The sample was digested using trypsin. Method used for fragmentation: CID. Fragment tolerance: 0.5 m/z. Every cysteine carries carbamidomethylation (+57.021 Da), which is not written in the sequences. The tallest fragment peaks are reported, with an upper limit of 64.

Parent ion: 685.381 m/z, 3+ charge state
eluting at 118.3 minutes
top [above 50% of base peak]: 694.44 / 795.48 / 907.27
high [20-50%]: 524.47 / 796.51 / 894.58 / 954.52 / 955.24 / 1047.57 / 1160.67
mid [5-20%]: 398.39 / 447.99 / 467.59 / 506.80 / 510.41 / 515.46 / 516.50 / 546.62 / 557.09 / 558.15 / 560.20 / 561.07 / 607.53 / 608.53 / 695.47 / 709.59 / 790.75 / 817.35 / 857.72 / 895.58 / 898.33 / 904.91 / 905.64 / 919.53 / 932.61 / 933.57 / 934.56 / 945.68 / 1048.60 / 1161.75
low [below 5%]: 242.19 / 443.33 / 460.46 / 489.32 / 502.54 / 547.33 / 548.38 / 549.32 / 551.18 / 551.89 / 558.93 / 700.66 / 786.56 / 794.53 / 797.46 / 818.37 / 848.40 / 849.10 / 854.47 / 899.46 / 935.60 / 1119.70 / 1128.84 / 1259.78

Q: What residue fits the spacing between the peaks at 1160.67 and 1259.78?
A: The step is 99.11; valine (V) has residue mass 99.07 and matches it.

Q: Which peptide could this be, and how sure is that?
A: LQVEHPITEIVTGYDLVK, probability 99%

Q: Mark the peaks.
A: 242.19 is b2+, 398.39 is y7++, 447.99 is y8++, 515.46 is b9-H2O++, 524.47 is b9++, 694.44 is y6+, 695.47 is y6+ 13C, 709.59 is b13++, 795.48 is y7+, 796.51 is y7+ 13C, 857.72 is y15++, 894.58 is y8+, 895.58 is y8+ 13C, 907.27 is y16++, 954.52 is b17++, 1047.57 is b9+, 1048.60 is b9+ 13C, 1160.67 is b10+, 1161.75 is b10+ 13C, 1259.78 is b11+